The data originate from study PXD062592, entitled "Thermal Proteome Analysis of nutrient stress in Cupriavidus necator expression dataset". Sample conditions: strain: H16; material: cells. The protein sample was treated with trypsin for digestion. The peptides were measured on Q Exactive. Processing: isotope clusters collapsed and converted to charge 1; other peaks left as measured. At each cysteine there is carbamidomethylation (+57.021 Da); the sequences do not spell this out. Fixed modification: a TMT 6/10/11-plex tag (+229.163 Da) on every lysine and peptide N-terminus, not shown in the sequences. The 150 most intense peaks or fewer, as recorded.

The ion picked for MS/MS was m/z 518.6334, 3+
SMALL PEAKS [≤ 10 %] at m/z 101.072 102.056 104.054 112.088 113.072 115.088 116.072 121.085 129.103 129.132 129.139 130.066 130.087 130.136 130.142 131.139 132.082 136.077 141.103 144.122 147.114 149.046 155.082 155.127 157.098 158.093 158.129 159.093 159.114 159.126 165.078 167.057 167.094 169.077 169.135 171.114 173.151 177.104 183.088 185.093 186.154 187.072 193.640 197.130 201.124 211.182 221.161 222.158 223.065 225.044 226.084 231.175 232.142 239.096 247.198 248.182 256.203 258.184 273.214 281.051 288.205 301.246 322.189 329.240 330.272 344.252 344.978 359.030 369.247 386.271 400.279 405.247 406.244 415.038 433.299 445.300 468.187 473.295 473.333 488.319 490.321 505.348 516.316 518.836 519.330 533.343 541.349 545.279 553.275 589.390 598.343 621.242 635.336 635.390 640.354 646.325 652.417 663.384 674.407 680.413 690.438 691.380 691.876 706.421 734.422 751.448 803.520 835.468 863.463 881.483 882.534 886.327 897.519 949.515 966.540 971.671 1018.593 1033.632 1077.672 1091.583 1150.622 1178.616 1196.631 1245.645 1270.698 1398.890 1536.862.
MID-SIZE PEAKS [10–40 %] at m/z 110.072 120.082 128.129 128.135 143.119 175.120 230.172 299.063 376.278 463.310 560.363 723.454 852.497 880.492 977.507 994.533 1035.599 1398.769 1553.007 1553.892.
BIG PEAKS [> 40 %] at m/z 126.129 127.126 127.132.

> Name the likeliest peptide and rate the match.
RFFAENPSK
Chance of being right: 99%
Other candidates: nothing close

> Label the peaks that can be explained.
102.056 immonium E
112.088 immonium R-NH3
120.082 immonium F
121.085 immonium F 13C
126.129 reporter
127.126 reporter
127.132 reporter
128.129 reporter
128.135 reporter
129.132 reporter
129.139 reporter
130.136 reporter
130.142 reporter
131.139 reporter
193.640 b1²⁺
230.172 intact tag
231.175 intact tag 13C
376.278 y1
386.271 b1
445.300 y2-H2O
463.310 y2
505.348 a2
516.316 b2-NH3
533.343 b2
560.363 y3
652.417 a3
663.384 b3-NH3
674.407 y4
680.413 b3
723.454 a4
734.422 b4-NH3
751.448 b4
852.497 a5
863.463 b5-NH3
880.492 b5
966.540 a6
977.507 b6-NH3
994.533 b6
1091.583 b7
1150.622 y8-H2O
1178.616 b8
1553.892 p